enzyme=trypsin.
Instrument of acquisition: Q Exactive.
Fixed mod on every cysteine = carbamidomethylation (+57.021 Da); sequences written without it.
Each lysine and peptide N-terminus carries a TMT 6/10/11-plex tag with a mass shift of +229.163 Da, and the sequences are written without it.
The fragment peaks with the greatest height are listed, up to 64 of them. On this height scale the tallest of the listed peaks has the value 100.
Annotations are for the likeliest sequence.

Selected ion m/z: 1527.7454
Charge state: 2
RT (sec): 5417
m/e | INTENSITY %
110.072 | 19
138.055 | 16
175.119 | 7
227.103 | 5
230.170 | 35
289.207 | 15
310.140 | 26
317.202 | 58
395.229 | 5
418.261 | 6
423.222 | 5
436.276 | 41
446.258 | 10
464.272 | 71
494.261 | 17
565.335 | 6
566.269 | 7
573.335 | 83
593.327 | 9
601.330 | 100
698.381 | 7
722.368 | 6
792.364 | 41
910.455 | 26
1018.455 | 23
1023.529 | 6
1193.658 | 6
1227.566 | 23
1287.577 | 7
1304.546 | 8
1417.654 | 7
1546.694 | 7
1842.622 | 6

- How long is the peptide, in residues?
  Its length is 24 residues.

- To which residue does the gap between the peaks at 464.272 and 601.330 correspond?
  The residue matching the gap of 137.058 is histidine (H), residue mass 137.059.

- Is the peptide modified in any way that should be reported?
  None to report.

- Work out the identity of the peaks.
  175.119	y1
566.269	y4
792.364	y6
1018.455	y8
1417.654	y12
1546.694	y13
1227.566	y21²⁺
317.202	b1
464.272	b2
601.330	b3
698.381	b4
910.455	b6
1023.529	b7
1193.658	b9
1287.577	y11-NH3
446.258	b2-H2O
289.207	a1
436.276	a2
573.335	a3
227.103	int(PE)
310.140	int(PPD)
423.222	int(PPDI)
494.261	int(PPDIA)
593.327	int(PPDIAV)
110.072	imm. H
230.170	intact tag

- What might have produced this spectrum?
    SFHPPDIAVEWEITGQPEPENNYR (confidence 99%)